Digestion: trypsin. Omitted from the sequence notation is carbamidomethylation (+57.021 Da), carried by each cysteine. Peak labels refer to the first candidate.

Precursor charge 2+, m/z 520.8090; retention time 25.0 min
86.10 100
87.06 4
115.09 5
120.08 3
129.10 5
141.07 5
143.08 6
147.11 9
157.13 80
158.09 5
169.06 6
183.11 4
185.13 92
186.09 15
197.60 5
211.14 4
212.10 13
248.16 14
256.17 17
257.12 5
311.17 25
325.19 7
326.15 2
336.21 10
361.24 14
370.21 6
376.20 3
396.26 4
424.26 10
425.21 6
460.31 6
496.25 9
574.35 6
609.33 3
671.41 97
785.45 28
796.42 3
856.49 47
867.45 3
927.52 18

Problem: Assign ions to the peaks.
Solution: 147.11 = y_1 +K, 248.16 = y_2 +T, 361.24 = y_3 +I, 460.31 = y_4 +V, 574.35 = y_5 +N, 671.41 = y_6 +P, 336.21 = y_6²⁺, 785.45 = y_7 +N, 856.49 = y_8 +A, 927.52 = y_9 +A, 185.13 = b_2 +LA, 256.17 = b_3 +A, 370.21 = b_4 +N, 129.10 = y_1-H2O, 157.13 = a_2, 115.09 = int(AA-CO), 143.08 = int(AA), 158.09 = int(AN-CO), 186.09 = int(AN), 212.10 = int(NP), 257.12 = int(AAN), 311.17 = int(PNV), 326.15 = int(NPN), 424.26 = int(PNVI), 425.21 = int(NPNV), 86.10 = Imm-L/I, 87.06 = Imm-N

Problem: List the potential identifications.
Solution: LAANPNVITK
Assignment confidence: 0.99

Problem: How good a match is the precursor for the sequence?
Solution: The calculated m/z comes out at 520.8086, for an error of +0.8 ppm.

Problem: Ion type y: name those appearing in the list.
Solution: y1, y2, y3, y4, y5, y6, y7, y8 and y9.

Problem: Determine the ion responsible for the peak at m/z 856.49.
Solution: m/z 856.49: y_8, the last 8 residues (ANPNVITK), charge 1+.

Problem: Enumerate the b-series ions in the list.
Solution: b2, b3 and b4.